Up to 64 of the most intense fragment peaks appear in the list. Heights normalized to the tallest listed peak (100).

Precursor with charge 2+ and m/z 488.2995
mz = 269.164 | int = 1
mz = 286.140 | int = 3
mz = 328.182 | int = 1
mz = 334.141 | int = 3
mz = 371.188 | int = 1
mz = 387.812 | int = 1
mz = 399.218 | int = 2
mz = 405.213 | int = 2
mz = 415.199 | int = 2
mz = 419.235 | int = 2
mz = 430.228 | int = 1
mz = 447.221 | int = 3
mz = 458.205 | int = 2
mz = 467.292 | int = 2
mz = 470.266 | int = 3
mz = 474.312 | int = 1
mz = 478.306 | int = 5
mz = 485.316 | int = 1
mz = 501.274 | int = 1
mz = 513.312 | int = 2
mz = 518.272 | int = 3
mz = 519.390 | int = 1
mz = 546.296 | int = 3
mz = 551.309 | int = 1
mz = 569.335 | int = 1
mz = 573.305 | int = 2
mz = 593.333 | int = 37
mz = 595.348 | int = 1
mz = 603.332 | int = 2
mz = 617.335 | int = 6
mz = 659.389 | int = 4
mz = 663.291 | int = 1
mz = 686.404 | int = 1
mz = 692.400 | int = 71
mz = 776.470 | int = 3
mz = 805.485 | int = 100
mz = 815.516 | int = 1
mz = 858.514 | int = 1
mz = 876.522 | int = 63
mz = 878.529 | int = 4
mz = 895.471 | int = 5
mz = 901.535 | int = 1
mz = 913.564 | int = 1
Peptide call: VALVDAFLK
Reliability: firm, 99%
Mods: none
Elemental formula: C47H78N10O12
Calculated monoisotopic mass: 974.5801 Da
Intensity explained: 80%
Bonds covered: 6 of 8
Order taken from the database: F7-K9
Fragment ions: int. VDA at 286.140 | int. DAF at 334.141 | y4 at 478.306 | b6 at 569.335 | y5 at 593.333 | y6 at 692.400 | y7 at 805.485 | y8-H2O at 858.514 | y8 at 876.522

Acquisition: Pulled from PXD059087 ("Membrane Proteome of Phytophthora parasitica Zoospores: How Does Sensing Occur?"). The sample was obtained from Phytophthora nicotianae. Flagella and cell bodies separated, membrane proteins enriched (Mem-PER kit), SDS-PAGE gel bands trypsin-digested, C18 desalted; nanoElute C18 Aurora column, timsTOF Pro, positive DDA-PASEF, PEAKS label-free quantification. Experimental condition: material: zoospore flagella membrane fraction; time: zoospore stage; medium: V8 liquid medium, then 2% water agar for 7 days, zoospores released in water; extract: membrane-enriched (Mem-PER), SDS-PAGE gel band in-gel tryptic digest. Peptides were generated by digestion with trypsin. Mass spectrometer: timsTOF Pro.